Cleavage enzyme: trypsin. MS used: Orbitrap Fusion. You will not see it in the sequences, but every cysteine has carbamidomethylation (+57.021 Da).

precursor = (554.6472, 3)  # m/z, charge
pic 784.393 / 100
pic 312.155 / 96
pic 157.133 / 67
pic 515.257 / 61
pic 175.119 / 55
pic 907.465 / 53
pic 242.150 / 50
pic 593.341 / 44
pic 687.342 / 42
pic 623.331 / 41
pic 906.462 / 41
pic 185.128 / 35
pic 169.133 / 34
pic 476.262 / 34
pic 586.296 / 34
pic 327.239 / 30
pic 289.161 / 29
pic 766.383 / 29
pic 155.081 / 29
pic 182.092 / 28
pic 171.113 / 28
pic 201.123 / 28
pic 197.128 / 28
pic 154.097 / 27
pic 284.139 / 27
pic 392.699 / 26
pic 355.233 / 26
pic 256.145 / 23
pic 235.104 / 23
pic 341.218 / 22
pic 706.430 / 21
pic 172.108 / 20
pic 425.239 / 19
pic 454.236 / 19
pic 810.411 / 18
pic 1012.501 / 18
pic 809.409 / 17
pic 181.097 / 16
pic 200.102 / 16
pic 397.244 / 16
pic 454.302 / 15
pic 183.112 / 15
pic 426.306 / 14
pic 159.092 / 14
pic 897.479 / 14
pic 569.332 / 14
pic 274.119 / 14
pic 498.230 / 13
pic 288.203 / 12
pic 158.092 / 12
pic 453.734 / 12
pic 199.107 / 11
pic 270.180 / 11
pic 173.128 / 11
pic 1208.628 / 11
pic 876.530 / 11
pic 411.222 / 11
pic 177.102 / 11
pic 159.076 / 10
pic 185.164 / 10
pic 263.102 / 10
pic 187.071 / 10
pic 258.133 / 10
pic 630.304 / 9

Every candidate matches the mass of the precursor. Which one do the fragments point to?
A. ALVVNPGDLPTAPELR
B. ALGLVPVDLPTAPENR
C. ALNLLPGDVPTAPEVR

Option B: ALGLVPVDLPTAPENR. A count of matched b and y ions gives 3 for A, 15 for B and 2 for C.

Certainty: high
Assignments: y_7+ at 784.393 | int PVD at 312.155 | a_2+ at 157.133 | y_4+ at 515.257 | y_1+ at 175.119 | b_3+ at 242.150 | y_6+ at 687.342 | b_2+ at 185.128 | y_5+ at 586.296 | a_4+ at 327.239 | y_2+ at 289.161 | y_7-H2O+ at 766.383 | y_7++ at 392.699 | b_4+ at 355.233 | int PVDL at 425.239 | y_9+ at 1012.501 | b_5+ at 454.302 | a_5+ at 426.306 | y_8+ at 897.479 | y_4-NH3+ at 498.230 | y_1-NH3+ at 158.092 | int GLV at 270.180 | y_11+ at 1208.628 | int VPVD at 411.222 | y_4++ at 258.133
Apparently also in the isolation window: QAPWFGPFR, charge 2, m/z 553.28; its peaks: b_2+ at 200.102 | y_4+ at 476.262 | y_5+ at 623.331 | b_5+ at 630.304 | y_6+ at 809.409 | y_7+ at 906.462